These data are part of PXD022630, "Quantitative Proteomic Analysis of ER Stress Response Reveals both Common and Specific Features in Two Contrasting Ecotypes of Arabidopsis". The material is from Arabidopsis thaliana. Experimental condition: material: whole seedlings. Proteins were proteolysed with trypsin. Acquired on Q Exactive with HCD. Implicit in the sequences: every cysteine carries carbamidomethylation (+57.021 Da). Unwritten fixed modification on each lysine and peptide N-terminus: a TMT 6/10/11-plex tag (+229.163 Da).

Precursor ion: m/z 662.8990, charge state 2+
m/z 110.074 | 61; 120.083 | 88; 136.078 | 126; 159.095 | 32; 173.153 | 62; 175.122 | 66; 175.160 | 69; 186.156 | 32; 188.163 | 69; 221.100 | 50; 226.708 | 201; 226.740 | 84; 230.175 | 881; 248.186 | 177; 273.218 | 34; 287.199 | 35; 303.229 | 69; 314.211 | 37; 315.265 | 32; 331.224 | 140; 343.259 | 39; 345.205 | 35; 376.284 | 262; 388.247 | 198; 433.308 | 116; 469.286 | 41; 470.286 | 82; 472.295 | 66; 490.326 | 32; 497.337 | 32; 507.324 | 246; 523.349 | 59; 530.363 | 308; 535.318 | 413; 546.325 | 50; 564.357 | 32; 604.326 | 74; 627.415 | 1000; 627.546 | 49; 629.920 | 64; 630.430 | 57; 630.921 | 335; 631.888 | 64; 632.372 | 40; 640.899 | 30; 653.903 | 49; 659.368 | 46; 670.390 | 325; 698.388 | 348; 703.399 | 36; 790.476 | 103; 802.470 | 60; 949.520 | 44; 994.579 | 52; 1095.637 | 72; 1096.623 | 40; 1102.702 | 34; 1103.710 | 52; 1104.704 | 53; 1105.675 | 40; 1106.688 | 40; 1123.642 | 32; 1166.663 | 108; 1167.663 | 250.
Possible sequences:
1. TGFYPPGK (99%)
PTMs: only the fixed ones
Elemental formula: C58[13C]8H99N11[15N]2O15
Precursor mass error: +18.2 ppm
Cleavages seen: 7 of 7
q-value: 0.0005
Observed mass: 1323.783 Da
Stretches of unproven order: none
Fragment ions: 120.083 F immonium, 136.078 Y immonium, 230.175 tag ion, 303.229 a1, 314.211 y4++, 331.224 b1, 376.284 y1, 388.247 b2, 433.308 y2, 469.286 y6++, 507.324 a3, 530.363 y3, 535.318 b3, 627.415 y4, 653.903 prec-H2O++, 670.390 a4, 698.388 b4, 790.476 y5, 949.520 b7, 994.579 y7